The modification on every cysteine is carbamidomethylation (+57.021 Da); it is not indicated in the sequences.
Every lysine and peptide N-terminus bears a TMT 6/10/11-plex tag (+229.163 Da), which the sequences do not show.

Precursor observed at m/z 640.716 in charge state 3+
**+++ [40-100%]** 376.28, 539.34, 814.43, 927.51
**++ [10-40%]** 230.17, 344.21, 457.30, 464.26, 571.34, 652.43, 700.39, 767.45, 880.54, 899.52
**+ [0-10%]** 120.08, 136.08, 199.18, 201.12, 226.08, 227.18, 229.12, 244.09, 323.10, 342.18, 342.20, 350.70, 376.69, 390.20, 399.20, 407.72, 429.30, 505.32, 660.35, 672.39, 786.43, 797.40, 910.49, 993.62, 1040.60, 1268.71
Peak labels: y1 = 376.28, y2 = 539.34, y3 = 652.43, y4 = 767.45, y5 = 880.54, y6 = 993.62, b1 = 344.21, b2 = 457.30, b3 = 571.34, b4 = 700.39, b5 = 814.43, b6 = 927.51, b7 = 1040.60, b9 = 1268.71, b5-NH3 = 797.40, b6-NH3 = 910.49, a2 = 429.30, a4 = 672.39, a5 = 786.43, a6 = 899.52, LI-CO internal = 199.18, LD-CO internal = 201.12, NE-H2O internal = 226.08, LI internal = 227.18, LD internal = 229.12, NE internal = 244.09, ILD internal = 342.20, Y immonium = 136.08, intact tag = 230.17
Potential peptides:
1. NLNENLILDLYK: confident
Modifications: only the fixed ones | Elemental formula: C82[13C]8H148N18[15N]2O25 | Calculated mass: 1919.1134 Da | Intensity explained: 92% | Bonds covered: 11 of 11 | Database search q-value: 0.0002 | Measured neutral mass: 1919.126 Da | Residues the ladder does not order: none

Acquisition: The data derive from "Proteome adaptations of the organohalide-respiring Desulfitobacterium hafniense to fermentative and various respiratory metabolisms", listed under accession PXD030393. Organism(s): Desulfitobacterium hafniense DCB-2. Sample details: strain: DCB-2; material: cells; extract: OFF-Gel peptide fraction; fraction: 02. Digestion: trypsin. Instrument used: Orbitrap Fusion Lumos. Fragmentation used: HCD.